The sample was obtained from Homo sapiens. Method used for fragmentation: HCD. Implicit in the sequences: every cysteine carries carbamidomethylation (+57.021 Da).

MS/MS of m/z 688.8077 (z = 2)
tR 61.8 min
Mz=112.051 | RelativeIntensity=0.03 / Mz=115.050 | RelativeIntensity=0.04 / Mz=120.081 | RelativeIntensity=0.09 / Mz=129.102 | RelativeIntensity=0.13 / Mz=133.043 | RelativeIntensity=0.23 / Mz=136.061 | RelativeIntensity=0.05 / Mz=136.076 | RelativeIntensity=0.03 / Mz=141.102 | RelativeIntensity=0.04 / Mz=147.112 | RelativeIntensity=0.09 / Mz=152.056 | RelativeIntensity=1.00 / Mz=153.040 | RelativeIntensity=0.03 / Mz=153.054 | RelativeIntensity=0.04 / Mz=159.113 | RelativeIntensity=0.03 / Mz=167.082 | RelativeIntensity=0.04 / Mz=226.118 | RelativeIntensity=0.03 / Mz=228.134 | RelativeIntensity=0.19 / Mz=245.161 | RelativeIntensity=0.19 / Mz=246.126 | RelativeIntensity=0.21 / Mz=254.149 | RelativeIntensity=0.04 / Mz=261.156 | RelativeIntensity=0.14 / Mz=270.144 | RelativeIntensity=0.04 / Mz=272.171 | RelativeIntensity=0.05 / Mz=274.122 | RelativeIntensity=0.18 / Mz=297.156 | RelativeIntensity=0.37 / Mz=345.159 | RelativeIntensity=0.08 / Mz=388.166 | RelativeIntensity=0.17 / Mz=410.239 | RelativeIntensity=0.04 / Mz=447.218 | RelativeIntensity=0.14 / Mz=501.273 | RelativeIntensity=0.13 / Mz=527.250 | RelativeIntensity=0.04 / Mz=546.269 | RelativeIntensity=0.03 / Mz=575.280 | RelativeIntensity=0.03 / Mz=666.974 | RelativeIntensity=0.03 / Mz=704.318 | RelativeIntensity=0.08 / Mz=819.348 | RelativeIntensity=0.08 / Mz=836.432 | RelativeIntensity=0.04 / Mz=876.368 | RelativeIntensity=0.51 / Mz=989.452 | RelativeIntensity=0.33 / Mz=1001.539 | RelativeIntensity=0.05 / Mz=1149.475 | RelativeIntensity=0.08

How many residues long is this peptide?
Its length is 12 residues.

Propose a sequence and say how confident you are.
{"[+43.0058]-ALCIGDEQGENK": "99%"}

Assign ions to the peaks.
147.112 (y1), 261.156 (y2), 447.218 (y4), 575.280 (y5), 704.318 (y6), 819.348 (y7), 876.368 (y8), 989.452 (y9), 1149.475 (y10), 115.050 (b1), 228.134 (b2), 388.166 (b3), 129.102 (y1-H2O), 133.043 (immonium C(cam))

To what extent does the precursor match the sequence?
Referenced to the computed m/z of 688.8092, the error is -2.1 ppm.

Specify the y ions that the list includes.
y1, y2, y4, y5, y6, y7, y8, y9 and y10.

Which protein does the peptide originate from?
Lactotransferrin (LTF, P02788), residues 524 to 535.

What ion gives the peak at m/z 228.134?
That peak, m/z 228.134, is b2: the first 2 residues (AL), charge 1+.